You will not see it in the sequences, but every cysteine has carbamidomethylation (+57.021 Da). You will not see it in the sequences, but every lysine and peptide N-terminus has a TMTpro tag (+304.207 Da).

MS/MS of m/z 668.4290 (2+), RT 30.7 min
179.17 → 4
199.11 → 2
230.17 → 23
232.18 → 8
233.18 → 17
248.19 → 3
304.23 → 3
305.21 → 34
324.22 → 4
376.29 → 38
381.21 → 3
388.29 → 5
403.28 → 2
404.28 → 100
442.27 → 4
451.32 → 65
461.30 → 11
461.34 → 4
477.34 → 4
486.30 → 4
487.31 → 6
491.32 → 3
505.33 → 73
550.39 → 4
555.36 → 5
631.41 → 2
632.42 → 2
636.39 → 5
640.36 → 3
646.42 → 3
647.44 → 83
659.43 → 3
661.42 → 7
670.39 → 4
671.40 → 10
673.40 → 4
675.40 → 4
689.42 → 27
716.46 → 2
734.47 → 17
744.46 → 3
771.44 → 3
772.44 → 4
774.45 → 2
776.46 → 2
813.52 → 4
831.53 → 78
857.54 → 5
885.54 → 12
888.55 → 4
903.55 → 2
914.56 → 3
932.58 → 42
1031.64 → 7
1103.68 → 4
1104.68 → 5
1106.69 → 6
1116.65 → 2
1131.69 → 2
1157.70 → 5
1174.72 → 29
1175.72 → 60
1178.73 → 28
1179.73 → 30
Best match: VTPSPVK
Estimated confidence: 99%
Modified residues: only the fixed ones | Theoretical neutral mass: 1334.8419 Da | Error: +1.2 ppm | Share of listed intensity explained: 64% | Bonds covered: 6 of 6 | Species: Homo sapiens | Precursor neutral mass: 1334.843 Da | Specificity: one end was not made by the enzyme
Ion assignments:
y1 451.32
y2 550.39
y3 647.44
y4 734.47
y5 831.53
y6 932.58
b1 404.28
b2 505.33
b4 689.42
b6 885.54
y4-H2O 716.46
y5-H2O 813.52
y6-H2O 914.56
a1 376.29
a2 477.34
a4 661.42
a6 857.54
precursor-H2O++ 659.43
int TP 199.11
int PSPV 381.21
whole tag 305.21

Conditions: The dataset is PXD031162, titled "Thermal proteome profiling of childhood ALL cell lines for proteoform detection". The sample originates from Homo sapiens. Experimental condition: material: cells; health: childhood B cell precursor acute lymphoblastic leukemia; extract: soluble protein after heat treatment; fraction: 57. The peptides come from proteins digested with trypsin. Which instrument and fragmentation? Q Exactive HF and HCD.